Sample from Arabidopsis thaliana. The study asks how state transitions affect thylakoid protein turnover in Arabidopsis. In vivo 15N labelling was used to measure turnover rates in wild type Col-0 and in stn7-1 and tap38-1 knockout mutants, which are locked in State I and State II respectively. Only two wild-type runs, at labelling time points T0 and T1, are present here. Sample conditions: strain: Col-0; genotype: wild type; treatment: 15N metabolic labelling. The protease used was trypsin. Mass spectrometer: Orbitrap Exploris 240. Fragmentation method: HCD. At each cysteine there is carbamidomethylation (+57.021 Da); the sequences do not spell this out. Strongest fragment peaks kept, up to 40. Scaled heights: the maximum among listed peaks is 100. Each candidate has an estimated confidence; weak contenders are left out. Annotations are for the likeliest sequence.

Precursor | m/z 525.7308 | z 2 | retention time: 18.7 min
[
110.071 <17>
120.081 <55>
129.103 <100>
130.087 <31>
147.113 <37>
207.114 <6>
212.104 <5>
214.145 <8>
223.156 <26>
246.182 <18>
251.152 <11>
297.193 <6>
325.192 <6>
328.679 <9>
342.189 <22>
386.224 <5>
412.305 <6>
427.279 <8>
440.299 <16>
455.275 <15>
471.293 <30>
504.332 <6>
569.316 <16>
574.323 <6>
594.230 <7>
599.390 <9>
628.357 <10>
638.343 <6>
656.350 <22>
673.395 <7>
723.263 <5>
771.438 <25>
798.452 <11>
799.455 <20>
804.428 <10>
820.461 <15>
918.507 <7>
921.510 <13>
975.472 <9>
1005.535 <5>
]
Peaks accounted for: 594.230 (y5), 723.263 (y6)
Best match: VDLECSDGR
Probability: 90%
Other candidates: nothing close
Modified residues: only the fixed ones
Theoretical neutral mass: 1049.4448 Da
Precursor error: +2.2 ppm
Bond coverage: 2 of 8
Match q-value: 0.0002
Neutral mass: 1049.447 Da
Order not shown by the fragments: V1-L3, C5-R9
Likely interfering peptide: RGQINSFGDKPGGLK/3 at m/z 525.29, with 147.113 (y1), 342.189 (b3), 455.275 (b4), 471.293 (y5), 569.316 (b5), 599.390 (y6), 656.350 (b6), 771.438 (y8), 918.507 (y9), 1005.535 (y10)